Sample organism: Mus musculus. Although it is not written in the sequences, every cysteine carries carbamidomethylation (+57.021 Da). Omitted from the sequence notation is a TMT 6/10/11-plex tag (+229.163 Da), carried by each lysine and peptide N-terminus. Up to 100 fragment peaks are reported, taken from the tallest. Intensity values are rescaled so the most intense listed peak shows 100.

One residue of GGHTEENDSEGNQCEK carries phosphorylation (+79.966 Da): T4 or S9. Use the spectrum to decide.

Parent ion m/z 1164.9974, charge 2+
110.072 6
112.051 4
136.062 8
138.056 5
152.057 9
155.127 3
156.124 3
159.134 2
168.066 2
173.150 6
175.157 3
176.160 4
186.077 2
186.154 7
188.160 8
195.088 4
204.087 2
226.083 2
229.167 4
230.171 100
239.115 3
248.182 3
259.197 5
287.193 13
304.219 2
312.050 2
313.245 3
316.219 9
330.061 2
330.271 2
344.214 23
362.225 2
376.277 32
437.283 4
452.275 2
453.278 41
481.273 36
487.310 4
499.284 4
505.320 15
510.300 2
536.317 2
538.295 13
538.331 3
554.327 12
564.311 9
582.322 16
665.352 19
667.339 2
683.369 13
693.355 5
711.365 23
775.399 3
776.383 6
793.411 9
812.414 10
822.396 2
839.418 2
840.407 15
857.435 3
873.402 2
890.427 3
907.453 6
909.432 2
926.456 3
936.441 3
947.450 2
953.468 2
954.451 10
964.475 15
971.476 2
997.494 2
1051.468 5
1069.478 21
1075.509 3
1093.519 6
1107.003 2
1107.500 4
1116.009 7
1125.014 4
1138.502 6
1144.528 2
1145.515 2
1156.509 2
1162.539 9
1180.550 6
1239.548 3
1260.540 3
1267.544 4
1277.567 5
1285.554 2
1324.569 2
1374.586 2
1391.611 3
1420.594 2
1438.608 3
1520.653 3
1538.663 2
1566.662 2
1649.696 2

S9, not T4, is consistent with b4 at 582.322, b5 at 711.365 and b8 at 1069.478. The site is S9: GGHTEENDS(ph)EGNQCEK.

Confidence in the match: firm
Fragment ions: immonium H (110.07), int GH (195.09), cleaved tag (230.17), int HT (239.12), a1 (259.20), b1 (287.19), a2 (316.22), b2 (344.21), y1 (376.28), a3 (453.28), b3 (481.27), y2-18 (487.31), y2 (505.32), a4 (554.33), b4-18 (564.31), b4 (582.32), y3 (665.35), a5 (683.37), b5-18 (693.36), b5 (711.37), y4-18 (775.40), y4-17 (776.38), y4 (793.41), a6 (812.41), b6-18 (822.40), b6 (840.41), y5-17 (890.43), y5 (907.45), a7 (926.46), b7-18 (936.44), y6-17 (947.45), b7 (954.45), y6 (964.48), b8-18 (1051.47), b8 (1069.48), y7-18 (1075.51), y7 (1093.52), precursor-98^2 (1116.01), b9-98 (1138.50), y8-98 (1162.54), b10-98 (1267.54), y9-98 (1277.57), b11-98 (1324.57), y10-98 (1391.61), b12-98 (1438.61), y11-98 (1520.65), b13-98 (1566.66), y12-98 (1649.70)